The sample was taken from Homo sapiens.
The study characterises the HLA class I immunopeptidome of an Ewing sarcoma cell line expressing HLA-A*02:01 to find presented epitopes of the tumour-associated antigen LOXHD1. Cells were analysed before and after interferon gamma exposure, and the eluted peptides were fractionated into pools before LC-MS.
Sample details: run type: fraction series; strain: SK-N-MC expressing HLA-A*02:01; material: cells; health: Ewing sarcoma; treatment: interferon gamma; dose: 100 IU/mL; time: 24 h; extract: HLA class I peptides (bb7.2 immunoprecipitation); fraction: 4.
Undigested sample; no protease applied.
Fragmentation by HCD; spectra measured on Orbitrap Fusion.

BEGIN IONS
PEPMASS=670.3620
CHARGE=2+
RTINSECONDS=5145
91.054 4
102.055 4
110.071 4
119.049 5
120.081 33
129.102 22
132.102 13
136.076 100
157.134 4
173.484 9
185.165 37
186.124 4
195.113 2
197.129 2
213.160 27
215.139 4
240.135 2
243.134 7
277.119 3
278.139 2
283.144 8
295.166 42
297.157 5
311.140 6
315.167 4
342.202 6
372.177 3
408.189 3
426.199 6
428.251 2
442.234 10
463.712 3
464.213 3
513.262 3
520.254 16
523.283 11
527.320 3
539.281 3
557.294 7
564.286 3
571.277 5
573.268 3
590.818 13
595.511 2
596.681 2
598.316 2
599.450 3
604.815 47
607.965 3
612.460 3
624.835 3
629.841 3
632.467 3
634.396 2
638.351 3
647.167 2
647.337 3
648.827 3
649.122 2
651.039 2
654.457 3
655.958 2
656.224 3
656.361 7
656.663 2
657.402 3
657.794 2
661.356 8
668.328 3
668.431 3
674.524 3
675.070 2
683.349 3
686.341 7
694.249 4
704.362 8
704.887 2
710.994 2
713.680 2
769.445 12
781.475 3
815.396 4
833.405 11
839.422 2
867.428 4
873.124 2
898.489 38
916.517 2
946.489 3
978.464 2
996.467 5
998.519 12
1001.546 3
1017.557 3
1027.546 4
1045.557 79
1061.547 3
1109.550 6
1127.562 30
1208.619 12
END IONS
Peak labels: imm E 102.055 | imm F 120.081 | y1 132.102 | imm Y 136.076 | a2 185.165 | int GK 186.124 | b2 213.160 | int LE-CO 215.139 | int LE 243.134 | int EF 277.119 | int FY-CO 283.144 | y2 295.166 | int EGK-H2O 297.157 | int FY 311.140 | int EGK 315.167 | b3 342.202 | int ELE 372.177 | int LEGK 428.251 | y3 442.234 | b9++ 523.283 | b5 527.320 | y9++ 564.286 | y4 571.277 | b10++ 604.815 | b6-H2O 638.351 | b6 656.361 | prec-H2O++ 661.356 | b7 769.445 | b8 898.489 | y8 998.519 | a9 1017.557 | b9-H2O 1027.546 | b9 1045.557 | y9-H2O 1109.550 | y9 1127.562 | b10 1208.619
Candidates, best first: {"VLEGKELEFYL": "firm"}
Explained intensity: 71%
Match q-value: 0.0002
From protein: Small ribosomal subunit protein eS8 (RPS8, P62241)
Location: 189-199
Precursor neutral mass: 1338.709 Da
Order taken from the database: V1-L2, G4-K5